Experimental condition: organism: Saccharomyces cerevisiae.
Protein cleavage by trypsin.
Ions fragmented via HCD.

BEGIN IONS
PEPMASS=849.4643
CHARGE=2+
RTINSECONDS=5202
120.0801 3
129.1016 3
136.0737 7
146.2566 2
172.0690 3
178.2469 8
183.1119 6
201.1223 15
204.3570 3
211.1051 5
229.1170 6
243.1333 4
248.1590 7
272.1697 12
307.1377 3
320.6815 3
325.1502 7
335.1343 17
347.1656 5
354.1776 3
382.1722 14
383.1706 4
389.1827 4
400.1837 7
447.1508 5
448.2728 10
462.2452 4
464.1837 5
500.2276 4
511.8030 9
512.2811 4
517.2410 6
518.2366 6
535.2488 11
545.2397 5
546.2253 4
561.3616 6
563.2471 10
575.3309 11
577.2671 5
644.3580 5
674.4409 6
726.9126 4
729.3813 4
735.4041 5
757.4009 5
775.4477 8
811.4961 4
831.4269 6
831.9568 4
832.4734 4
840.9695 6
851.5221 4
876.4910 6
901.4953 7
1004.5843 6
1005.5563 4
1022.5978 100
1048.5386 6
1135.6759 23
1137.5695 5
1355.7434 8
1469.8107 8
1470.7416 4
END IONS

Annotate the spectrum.
y1-H2O = 129.1016, imm(Y) = 136.0737, internal NG = 172.0690, a2 = 201.1223, b2-H2O = 211.1051, b2 = 229.1170, y2 = 248.1590, b3-H2O = 325.1502, internal NGY = 335.1343, b4-H2O = 382.1722, b4 = 400.1837, y4 = 448.2728, internal IPNH = 462.2452, y9^2+ = 511.8030, a5 = 535.2488, b5-H2O = 545.2397, b5-NH3 = 546.2253, y5 = 561.3616, b5 = 563.2471, internal PNHLI = 575.3309, y6 = 674.4409, y13^2+ = 735.4041, y7 = 811.4961, y9-H2O = 1004.5843, y9-NH3 = 1005.5563, y9 = 1022.5978, y10 = 1135.6759, b10 = 1137.5695, y12 = 1355.7434, y13 = 1469.8107

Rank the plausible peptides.
1) EVNGYIPNHLISLTK, probability 99%

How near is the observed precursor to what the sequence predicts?
Calculated m/z 849.4647 implies an error of -0.5 ppm.